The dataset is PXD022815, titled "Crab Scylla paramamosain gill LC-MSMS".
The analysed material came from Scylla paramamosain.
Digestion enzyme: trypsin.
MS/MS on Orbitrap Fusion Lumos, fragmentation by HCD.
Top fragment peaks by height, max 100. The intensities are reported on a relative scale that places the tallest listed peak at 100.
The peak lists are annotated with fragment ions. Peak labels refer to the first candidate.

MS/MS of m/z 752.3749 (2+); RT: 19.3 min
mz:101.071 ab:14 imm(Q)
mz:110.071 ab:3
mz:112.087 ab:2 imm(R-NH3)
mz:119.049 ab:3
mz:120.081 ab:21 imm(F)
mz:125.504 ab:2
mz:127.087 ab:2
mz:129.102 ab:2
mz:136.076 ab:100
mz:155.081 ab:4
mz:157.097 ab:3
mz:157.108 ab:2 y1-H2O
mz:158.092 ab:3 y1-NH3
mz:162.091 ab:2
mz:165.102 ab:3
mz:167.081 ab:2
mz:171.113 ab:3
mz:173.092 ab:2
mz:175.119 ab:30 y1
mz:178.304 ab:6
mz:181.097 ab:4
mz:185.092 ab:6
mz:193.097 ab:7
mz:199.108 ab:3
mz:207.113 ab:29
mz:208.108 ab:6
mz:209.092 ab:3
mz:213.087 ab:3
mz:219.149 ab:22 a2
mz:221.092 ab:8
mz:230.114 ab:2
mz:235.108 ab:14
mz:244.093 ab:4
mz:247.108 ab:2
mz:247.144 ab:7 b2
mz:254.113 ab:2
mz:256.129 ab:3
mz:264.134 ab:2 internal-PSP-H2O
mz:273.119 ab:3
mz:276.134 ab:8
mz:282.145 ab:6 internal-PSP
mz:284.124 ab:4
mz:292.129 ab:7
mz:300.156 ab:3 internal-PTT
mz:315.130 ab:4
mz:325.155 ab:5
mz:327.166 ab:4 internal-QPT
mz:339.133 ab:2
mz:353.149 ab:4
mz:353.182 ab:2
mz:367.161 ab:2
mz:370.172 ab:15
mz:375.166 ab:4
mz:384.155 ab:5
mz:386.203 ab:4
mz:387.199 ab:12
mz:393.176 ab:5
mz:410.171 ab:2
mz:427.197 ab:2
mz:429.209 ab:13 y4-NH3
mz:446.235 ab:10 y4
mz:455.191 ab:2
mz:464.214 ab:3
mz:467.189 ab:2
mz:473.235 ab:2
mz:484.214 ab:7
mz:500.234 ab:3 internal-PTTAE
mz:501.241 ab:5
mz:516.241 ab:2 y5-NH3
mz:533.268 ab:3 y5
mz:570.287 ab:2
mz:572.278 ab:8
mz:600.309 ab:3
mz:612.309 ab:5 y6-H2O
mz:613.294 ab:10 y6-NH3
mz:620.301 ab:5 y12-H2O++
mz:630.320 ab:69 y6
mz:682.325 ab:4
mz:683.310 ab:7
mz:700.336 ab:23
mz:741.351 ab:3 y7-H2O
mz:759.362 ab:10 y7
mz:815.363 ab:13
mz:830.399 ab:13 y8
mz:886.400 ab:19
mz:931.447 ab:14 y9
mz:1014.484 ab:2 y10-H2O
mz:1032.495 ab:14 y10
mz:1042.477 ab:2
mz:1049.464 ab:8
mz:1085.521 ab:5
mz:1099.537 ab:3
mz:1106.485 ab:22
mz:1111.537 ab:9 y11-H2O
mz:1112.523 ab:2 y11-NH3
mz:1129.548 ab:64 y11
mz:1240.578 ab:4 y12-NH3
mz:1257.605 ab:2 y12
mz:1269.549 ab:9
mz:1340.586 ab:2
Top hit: VFQPTTAEPSPSSR (secure, 99%)
PTMs: none
Chemical formula: C65H102N18O23
Monoisotopic mass: 1502.7365 Da
Explained intensity: 44%
Bond coverage: 10 of 13
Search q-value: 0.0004
Protein: Calponin-homology (CH) domain-containing protein (O3P69_019218, A0AAW0SWZ8)
Position in protein: 2518-2531
Neutral mass: 1502.735 Da